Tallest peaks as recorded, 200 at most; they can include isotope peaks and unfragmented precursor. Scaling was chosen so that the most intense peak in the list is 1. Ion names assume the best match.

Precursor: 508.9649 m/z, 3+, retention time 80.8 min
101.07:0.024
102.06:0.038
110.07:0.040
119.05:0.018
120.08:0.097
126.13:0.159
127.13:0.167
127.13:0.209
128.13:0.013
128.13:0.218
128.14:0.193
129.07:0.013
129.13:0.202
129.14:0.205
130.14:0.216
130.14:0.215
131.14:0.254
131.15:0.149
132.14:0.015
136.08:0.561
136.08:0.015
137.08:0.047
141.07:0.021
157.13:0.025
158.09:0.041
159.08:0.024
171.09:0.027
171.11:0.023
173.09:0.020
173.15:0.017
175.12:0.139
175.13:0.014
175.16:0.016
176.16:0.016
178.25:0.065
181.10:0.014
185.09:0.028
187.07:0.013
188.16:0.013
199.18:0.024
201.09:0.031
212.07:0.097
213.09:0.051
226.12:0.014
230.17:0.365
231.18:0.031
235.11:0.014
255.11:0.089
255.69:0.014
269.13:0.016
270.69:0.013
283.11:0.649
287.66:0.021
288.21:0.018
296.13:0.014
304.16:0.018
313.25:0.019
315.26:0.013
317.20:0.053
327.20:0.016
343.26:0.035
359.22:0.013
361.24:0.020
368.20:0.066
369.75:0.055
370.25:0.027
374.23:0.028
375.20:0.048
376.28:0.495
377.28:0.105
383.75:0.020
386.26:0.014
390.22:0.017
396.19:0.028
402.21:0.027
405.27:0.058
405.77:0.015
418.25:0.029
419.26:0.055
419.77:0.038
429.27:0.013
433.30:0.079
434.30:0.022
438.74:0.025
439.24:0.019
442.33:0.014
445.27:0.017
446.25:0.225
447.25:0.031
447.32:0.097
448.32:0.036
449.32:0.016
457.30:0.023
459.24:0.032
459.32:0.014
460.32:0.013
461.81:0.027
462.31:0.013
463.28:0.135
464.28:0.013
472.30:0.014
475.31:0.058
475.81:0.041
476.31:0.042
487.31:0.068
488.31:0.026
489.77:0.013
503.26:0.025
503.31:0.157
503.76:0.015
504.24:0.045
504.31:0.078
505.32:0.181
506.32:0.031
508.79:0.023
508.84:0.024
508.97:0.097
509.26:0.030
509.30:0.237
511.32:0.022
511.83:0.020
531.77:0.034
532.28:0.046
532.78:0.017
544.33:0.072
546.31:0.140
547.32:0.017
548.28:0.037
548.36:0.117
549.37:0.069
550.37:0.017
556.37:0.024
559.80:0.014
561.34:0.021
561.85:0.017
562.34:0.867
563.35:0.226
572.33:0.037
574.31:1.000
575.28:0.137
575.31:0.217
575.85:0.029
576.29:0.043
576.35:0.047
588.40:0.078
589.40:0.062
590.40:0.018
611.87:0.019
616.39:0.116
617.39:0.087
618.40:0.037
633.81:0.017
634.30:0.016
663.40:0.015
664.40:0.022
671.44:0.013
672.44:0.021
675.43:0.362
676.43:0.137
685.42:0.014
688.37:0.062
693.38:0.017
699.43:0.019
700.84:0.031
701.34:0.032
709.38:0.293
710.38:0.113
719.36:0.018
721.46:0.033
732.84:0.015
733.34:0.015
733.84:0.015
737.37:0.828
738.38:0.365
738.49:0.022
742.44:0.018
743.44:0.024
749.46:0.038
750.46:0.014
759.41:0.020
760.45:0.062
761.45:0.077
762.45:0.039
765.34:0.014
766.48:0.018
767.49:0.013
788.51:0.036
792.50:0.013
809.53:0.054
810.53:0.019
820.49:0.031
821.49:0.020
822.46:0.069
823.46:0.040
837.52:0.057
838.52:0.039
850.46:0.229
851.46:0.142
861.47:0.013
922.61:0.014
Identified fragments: b3 574.31 | y3 562.34 | b4 737.37 | Y immonium 136.08 | y1 376.28 | b4 13C 738.38 | cleaved tag 230.17 | y4 675.43 | a4 709.38 | reporter ion 131.14 | b5 850.46 | y3 13C 563.35 | b2 446.25 | reporter ion 128.13 | b3 13C 575.31 | reporter ion 130.14 | reporter ion 130.14 | reporter ion 127.13 | reporter ion 129.14 | reporter ion 129.13 | reporter ion 128.14 | y2 505.32 | reporter ion 127.13 | reporter ion 126.13 | reporter ion 131.15 | b5 13C 851.46 | a3 546.31 | y4 13C 676.43 | a4 13C 710.38 | y1 13C 377.28 | p^3 508.97 | y3-H2O 544.33 | a5 822.46 | y2-H2O 487.31 | b1 317.20 | Y immonium 13C 137.08 | a5 13C 823.46 | E immonium 102.06 | y5 788.51 | cleaved tag 13C 231.18 | b2 13C 447.25 | y2 13C 506.32 | a2 418.25 | y2-H2O 13C 488.31 | int GE-CO 159.08 | Q immonium 101.07 | int LG 171.11 | b4-H2O 719.36 | a3 13C 547.32 | reporter ion 13C 132.14 | reporter ion 128.13 | int GE 187.07
Top hit: (+229.16)-SEQYLLGEK(+229.16)
P(correct): 99%
Modifications: a TMT 6/10/11-plex tag on the N-terminus and a TMT 6/10/11-plex tag on K9
Formula: C63[13C]8H115N13[15N]2O21
Monoisotopic mass: 1523.8601 Da
Explained intensity: 63%
Bonds covered: 8 of 8
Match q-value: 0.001
Protein match: Putative Se/S carrier protein-like domain-containing protein (Dhaf_3909, B8FSD6)
Species: Desulfitobacterium hafniense
Precursor neutral mass: 1523.873 Da

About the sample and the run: Taxonomy: Desulfitobacterium hafniense DCB-2. Experimental condition: strain: DCB-2; material: cells; extract: OFF-Gel peptide fraction; fraction: 02. Proteins were subjected to digestion with trypsin. Tandem mass spectra were obtained on Orbitrap Fusion Lumos by means of HCD fragmentation.